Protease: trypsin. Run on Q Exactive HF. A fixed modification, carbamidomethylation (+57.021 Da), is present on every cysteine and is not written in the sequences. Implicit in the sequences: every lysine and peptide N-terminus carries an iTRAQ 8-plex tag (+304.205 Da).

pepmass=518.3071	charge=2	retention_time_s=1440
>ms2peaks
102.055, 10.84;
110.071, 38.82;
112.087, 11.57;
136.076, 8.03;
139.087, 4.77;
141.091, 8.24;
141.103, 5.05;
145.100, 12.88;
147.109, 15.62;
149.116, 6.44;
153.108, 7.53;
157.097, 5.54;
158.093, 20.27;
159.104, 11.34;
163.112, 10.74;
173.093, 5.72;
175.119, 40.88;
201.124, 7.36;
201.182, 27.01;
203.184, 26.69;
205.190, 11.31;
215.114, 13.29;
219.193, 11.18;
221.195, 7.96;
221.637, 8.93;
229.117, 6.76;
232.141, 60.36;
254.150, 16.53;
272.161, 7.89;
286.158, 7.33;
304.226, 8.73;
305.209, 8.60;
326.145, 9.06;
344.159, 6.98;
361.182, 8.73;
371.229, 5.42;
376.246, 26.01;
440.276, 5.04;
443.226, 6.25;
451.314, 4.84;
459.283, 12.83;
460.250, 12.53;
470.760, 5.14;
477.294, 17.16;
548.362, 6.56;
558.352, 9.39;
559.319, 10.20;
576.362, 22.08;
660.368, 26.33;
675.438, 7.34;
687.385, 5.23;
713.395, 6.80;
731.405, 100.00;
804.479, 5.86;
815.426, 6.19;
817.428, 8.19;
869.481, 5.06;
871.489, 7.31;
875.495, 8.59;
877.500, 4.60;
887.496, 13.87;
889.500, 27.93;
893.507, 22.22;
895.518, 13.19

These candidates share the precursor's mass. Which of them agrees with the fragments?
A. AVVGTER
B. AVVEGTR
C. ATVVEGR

Choice C (ATVVEGR). b and y ions matched in the spectrum: 3 for A, 3 for B and 11 for C.

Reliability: very strong, 99%
Peak assignments: 102.055 is imm. E | 112.087 is imm. R-NH3 | 158.093 is y(1)-NH3 | 175.119 is y(1) | 215.114 is y(2)-NH3 | 232.141 is y(2) | 344.159 is y(3)-NH3 | 361.182 is y(3) | 376.246 is b(1) | 443.226 is y(4)-NH3 | 459.283 is b(2)-H2O | 460.250 is y(4) | 477.294 is b(2) | 548.362 is a(3) | 558.352 is b(3)-H2O | 559.319 is y(5) | 576.362 is b(3) | 660.368 is y(6) | 675.438 is b(4) | 804.479 is b(5)